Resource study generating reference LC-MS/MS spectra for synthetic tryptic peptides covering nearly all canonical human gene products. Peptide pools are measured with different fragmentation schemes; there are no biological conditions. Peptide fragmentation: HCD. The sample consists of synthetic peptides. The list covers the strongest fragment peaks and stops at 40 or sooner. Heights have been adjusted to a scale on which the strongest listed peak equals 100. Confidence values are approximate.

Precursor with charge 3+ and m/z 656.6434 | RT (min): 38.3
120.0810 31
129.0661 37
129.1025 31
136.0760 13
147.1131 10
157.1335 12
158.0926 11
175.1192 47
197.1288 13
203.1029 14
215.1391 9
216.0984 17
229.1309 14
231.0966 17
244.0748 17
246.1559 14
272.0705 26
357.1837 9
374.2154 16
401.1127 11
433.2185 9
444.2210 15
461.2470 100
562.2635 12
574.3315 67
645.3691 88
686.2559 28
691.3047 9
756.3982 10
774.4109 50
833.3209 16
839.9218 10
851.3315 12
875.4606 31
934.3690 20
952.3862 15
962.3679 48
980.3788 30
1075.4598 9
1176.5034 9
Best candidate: EC(+57.02)EERFELTEALSQAR (very high)
Modifications: carbamidomethylation on C2 | Molecular formula: C81H130N24O31S | Precursor mass error: +1.5 ppm | Matched intensity: 83% | Bonds covered: 11 of 15 | Observed mass: 1966.908 Da | Residues the ladder does not order: E1-C2, E3-F6
Explained peaks: 120.0810 [imm(F)]; 158.0926 [y1-NH3]; 175.1192 [y1]; 197.1288 [internal LT-H2O]; 203.1029 [internal TE-CO]; 215.1391 [internal LT]; 216.0984 [internal SQ]; 229.1309 [y2-NH3]; 231.0966 [internal TE]; 246.1559 [y2]; 272.0705 [b2-H2O]; 374.2154 [y3]; 401.1127 [b3-H2O]; 433.2185 [internal ERF]; 444.2210 [y4-NH3]; 461.2470 [y4]; 562.2635 [internal EERF]; 574.3315 [y5]; 645.3691 [y6]; 686.2559 [b5-H2O]; 756.3982 [y7-H2O]; 774.4109 [y7]; 833.3209 [b6-H2O]; 839.9218 [y14 2+]; 851.3315 [b6]; 875.4606 [y8]; 952.3862 [a7]; 962.3679 [b7-H2O]; 980.3788 [b7]; 1075.4598 [b8-H2O]; 1176.5034 [b9-H2O]